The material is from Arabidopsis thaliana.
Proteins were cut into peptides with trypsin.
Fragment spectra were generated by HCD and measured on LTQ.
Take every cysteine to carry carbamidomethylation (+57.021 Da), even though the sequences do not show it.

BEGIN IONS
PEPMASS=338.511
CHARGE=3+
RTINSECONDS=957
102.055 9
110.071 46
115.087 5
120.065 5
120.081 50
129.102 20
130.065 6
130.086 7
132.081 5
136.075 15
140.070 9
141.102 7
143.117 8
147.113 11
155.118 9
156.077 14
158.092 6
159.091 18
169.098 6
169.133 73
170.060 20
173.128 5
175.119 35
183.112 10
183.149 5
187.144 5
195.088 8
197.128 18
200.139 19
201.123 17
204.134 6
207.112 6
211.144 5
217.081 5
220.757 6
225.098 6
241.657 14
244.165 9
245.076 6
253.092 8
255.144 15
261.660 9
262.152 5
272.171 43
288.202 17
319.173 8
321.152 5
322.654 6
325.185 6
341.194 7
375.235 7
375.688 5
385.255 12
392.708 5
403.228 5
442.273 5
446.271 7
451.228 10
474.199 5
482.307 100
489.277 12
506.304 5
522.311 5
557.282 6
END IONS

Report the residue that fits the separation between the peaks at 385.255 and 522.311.
They sit 137.056 apart, and that matches histidine (H) (residue mass 137.059).

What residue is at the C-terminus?
Arginine, symbol R.

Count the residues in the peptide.
Residue count: 8.

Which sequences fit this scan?
  QTFDHIPR, probability 0.99

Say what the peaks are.
175.119 -> y1, 272.171 -> y2, 385.255 -> y3, 522.311 -> y4, 261.660 -> y4++, 319.173 -> y5++, 392.708 -> y6++, 158.092 -> y1-NH3, 255.144 -> y2-NH3, 474.199 -> b4-H2O, 110.071 -> imm H, 120.081 -> imm F

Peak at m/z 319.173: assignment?
That's y5++ at m/z 319.173, in other words the last 5 residues (DHIPR), charge 2+.

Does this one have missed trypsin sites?
Zero missed sites.

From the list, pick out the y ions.
y1, y2, y3, y4, y5 and y6.